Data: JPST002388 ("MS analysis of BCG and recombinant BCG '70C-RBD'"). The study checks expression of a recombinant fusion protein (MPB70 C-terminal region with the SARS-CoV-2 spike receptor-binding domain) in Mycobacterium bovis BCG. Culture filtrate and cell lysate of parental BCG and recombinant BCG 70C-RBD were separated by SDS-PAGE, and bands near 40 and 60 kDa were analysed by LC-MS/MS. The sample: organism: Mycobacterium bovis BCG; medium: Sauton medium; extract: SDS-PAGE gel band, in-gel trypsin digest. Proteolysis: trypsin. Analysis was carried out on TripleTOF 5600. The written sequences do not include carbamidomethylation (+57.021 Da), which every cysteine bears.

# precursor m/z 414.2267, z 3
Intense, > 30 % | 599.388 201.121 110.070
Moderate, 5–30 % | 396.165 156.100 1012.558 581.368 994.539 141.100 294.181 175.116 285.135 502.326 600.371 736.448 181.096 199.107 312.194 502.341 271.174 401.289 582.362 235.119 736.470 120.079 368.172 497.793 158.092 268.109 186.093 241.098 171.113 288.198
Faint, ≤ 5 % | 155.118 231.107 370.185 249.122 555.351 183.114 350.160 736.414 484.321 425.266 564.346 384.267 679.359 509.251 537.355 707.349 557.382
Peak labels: [(175.12, "y1 +R"), (288.20, "y2 +L"), (401.29, "y3 +I"), (502.34, "y4 +T"), (599.39, "y5 +P"), (736.45, "y6 +H"), (1012.56, "y8 +EF"), (158.09, "y1-NH3"), (271.17, "y2-NH3"), (384.27, "y3-NH3"), (484.32, "y4-H2O"), (581.37, "y5-H2O"), (582.36, "y5-NH3"), (994.54, "y8-H2O"), (201.12, "a2"), (171.11, "internal-PT-CO"), (181.10, "internal-PT-H2O"), (199.11, "internal-PT"), (235.12, "internal-HP"), (285.14, "internal-FH"), (294.18, "internal-PTI-H2O"), (312.19, "internal-PTI"), (110.07, "immonium H"), (120.08, "immonium F")]
Best match: DIEFHPTILR
Conf.: 99%
Modifications: none
Matched intensity: 72%
Bond coverage: 7 of 9
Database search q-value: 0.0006
Precursor neutral mass: 1239.658 Da